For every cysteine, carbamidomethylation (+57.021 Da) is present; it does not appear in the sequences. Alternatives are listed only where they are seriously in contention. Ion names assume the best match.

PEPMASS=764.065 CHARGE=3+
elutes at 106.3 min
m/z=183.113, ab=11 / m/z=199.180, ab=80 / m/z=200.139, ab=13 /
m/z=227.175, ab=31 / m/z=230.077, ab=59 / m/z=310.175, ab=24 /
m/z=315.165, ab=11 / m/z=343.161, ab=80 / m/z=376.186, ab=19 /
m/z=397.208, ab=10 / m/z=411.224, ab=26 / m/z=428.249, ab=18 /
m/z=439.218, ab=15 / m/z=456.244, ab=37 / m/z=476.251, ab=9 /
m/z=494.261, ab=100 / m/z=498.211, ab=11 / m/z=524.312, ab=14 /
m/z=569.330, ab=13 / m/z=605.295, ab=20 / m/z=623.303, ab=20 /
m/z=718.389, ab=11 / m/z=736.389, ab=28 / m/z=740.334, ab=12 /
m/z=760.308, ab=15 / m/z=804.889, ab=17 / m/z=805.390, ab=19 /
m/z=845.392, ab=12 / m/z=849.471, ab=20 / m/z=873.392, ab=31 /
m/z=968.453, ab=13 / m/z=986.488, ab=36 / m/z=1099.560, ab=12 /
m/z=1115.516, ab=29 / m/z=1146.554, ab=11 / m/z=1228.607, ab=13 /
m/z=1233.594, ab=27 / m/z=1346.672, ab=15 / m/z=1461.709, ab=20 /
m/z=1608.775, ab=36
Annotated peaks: 199.180 [a2], 227.175 [b2], 230.077 [internal DN], 310.175 [y2], 343.161 [internal LDN], 376.186 [internal IFD], 397.208 [y3], 428.249 [a4], 439.218 [b4-17], 456.244 [b4], 476.251 [y4-18], 494.261 [y4], 498.211 [internal LSCH], 569.330 [b5], 605.295 [y5-18], 623.303 [y5], 736.389 [y6], 804.889 [y13^2], 805.390 [y13^2+i], 849.471 [y7], 1146.554 [y9], 1233.594 [y10], 1346.672 [y11], 1461.709 [y12], 1608.775 [y13]
Proposed sequence: ILDNLIFDLSCHIIEPSYK
Chance of being right: 0.99
Mods: only the fixed ones
Monoisotopic mass: 2289.1715 Da

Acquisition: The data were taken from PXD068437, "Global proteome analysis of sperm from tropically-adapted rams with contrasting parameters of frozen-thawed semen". Source species: Ovis aries. The digesting enzyme was trypsin. Instrument: Q Exactive Plus.